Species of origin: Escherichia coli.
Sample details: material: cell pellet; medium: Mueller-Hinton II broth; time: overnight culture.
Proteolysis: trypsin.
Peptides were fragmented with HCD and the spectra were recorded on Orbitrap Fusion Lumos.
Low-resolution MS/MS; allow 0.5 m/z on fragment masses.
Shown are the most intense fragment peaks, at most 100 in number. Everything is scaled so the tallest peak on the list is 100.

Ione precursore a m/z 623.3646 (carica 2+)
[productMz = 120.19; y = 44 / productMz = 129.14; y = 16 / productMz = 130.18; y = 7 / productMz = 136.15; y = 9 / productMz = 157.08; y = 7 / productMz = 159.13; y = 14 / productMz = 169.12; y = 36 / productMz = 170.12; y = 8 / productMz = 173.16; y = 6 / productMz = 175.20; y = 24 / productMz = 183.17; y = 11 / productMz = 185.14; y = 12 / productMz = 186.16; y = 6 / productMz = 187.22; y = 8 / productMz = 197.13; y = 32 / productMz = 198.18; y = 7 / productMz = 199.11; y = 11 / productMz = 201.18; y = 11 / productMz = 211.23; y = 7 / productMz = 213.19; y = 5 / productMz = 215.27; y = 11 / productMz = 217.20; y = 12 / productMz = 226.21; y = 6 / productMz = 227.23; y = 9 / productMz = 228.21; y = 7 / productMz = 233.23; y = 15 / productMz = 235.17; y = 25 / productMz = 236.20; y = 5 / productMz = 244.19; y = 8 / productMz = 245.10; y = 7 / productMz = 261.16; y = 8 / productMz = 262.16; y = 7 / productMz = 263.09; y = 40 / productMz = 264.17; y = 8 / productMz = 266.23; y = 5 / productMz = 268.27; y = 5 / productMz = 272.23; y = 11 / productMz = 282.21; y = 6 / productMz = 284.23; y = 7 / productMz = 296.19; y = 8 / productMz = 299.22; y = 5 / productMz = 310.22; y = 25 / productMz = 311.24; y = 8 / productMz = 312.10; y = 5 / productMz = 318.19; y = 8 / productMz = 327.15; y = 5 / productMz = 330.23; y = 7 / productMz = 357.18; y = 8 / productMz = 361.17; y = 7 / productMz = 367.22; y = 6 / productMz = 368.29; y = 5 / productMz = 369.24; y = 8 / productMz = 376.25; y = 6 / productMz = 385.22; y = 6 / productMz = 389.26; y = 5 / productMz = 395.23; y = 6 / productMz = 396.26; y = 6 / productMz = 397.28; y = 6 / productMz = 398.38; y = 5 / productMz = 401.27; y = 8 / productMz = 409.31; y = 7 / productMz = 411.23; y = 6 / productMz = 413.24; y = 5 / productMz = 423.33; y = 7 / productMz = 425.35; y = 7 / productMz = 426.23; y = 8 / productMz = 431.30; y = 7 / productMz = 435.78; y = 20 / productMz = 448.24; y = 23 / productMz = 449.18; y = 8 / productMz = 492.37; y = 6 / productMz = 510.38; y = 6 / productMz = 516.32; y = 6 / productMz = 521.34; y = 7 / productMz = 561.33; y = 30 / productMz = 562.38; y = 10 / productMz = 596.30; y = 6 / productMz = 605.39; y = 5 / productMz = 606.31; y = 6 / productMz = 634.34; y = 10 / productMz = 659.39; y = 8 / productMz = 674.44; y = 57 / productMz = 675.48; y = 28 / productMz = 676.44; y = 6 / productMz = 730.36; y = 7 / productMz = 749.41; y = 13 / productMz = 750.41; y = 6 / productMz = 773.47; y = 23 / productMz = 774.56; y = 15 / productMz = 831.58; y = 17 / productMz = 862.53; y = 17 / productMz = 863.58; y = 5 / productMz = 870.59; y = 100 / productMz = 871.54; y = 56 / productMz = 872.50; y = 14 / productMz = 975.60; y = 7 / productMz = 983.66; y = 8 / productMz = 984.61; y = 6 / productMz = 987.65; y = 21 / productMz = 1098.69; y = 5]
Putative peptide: FDLPVLLSVSR (high, 99%)
Modified residues: none
Formula: C58H96N14O16
Calculated mass: 1244.7129 Da
Explained intensity: 40%
Backbone bonds with an ion: 10 of 10
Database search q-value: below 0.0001
Protein: Dihydropteroate synthase (sul2, F2WK63)
Species: Escherichia coli
Peaks accounted for: 157.08: y1-H2O, 175.20: y1, 235.17: a2, 244.19: y2-H2O, 262.16: y2, 263.09: b2, 361.17: y3, 376.25: b3, 431.30: y4-NH3, 435.78: y8++, 448.24: y4, 449.18: y4 isotope, 561.33: y5, 562.38: y5 isotope, 674.44: y6, 675.48: y6 isotope, 773.47: y7, 870.59: y8, 871.54: y8 isotope, 983.66: y9, 984.61: b9, 1098.69: y10